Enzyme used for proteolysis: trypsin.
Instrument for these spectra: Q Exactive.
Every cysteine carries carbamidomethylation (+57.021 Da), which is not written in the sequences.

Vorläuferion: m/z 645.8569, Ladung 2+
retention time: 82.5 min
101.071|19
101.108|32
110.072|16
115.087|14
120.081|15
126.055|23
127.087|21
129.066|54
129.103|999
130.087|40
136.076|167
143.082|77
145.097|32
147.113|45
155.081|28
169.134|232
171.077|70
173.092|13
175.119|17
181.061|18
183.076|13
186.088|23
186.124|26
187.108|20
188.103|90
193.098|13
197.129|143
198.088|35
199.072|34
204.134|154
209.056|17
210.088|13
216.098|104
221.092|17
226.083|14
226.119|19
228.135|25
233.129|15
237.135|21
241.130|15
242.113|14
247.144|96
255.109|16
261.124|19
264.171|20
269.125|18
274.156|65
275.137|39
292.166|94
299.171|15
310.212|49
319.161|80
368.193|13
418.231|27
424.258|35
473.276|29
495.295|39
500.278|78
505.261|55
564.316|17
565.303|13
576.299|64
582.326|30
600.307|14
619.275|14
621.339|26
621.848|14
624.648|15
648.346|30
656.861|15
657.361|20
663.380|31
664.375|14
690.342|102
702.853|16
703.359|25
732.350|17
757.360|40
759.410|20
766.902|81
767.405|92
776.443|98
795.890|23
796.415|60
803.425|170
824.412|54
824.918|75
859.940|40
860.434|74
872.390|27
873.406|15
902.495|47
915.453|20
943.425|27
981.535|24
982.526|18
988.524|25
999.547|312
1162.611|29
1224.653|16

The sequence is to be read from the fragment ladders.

The precursor's neutral mass is 1289.699 Da, given m/z 645.8569 and charge 2+.

y series (read from the C-terminus; start 19.018, water plus a proton):
y1 147.113: +128.095 = K
y2 204.134: +57.021 = G
y3 319.161: +115.027 = D
y4 418.231: +99.070 = V
y5 505.261: +87.030 = S
y6 576.299: +71.038 = A
y7 690.342: +114.043 = N
y8 803.425: +113.083 = L/I
y9 902.495: +99.070 = V
y10 999.547: +97.052 = P
y11 1162.611: +163.064 = Y
From the final y ion to the whole peptide (MH+): 128.10 = K

Peptide: KYPVLNASVDGK | calculated mass: 1289.698 Da. The ladders do not distinguish L from I.

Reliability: 99%
Assignments:
- 101.108: a1
- 129.103: y1-H2O
- 130.087: y1-NH3
- 136.076: imm Y
- 147.113: y1
- 186.124: y2-H2O
- 187.108: y2-NH3
- 204.134: y2
- 264.171: a2
- 274.156: b2-H2O
- 275.137: b2-NH3
- 292.166: b2
- 299.171: int. LNA
- 310.212: int. PVL
- 319.161: y3
- 418.231: y4
- 424.258: int. PVLN
- 473.276: int. YPVL
- 495.295: int. PVLNA
- 500.278: y10++
- 505.261: y5
- 576.299: y6
- 582.326: int. PVLNAS
- 690.342: y7
- 803.425: y8
- 902.495: y9
- 981.535: y10-H2O
- 982.526: y10-NH3
- 999.547: y10
- 1162.611: y11